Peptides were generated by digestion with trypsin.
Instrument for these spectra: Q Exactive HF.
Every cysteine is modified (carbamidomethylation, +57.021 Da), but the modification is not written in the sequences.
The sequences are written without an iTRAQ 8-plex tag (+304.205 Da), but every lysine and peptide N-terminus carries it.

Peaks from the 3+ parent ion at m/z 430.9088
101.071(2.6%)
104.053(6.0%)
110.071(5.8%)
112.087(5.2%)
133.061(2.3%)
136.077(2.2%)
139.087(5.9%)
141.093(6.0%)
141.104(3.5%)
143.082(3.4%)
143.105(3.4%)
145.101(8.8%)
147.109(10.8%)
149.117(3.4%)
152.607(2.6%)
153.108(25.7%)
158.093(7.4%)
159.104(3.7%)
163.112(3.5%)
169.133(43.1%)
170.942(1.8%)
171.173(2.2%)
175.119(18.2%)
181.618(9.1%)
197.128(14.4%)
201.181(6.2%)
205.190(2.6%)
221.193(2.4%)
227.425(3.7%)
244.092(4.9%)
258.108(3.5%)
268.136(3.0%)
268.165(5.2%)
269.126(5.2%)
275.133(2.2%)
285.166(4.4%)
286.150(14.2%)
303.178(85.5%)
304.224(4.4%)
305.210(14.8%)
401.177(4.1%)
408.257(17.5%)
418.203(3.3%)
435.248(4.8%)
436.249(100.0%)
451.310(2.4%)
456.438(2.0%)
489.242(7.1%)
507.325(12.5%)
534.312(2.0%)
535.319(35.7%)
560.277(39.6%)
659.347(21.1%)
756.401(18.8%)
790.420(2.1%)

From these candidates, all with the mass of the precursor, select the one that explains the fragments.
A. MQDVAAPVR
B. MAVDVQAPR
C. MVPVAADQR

It is C, MVPVAADQR. The matched b and y ions number 2 for A, 2 for B and 9 for C.

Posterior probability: 99%
Fragment matches: Q immonium (101.071), M immonium (104.053), R-17 immonium (112.087), int. AA (143.082), y1-17 (158.093), int. VP-28 (169.133), y1 (175.119), int. VP (197.128), int. DQ (244.092), int. AAD (258.108), int. PVA (268.165), y2-18 (285.166), y2-17 (286.150), y2 (303.178), tag ion (305.210), y3-17 (401.177), a1 (408.257), y3 (418.203), b1 (436.249), y4 (489.242), a2 (507.325), b2 (535.319), y5 (560.277), y6 (659.347), y7 (756.401)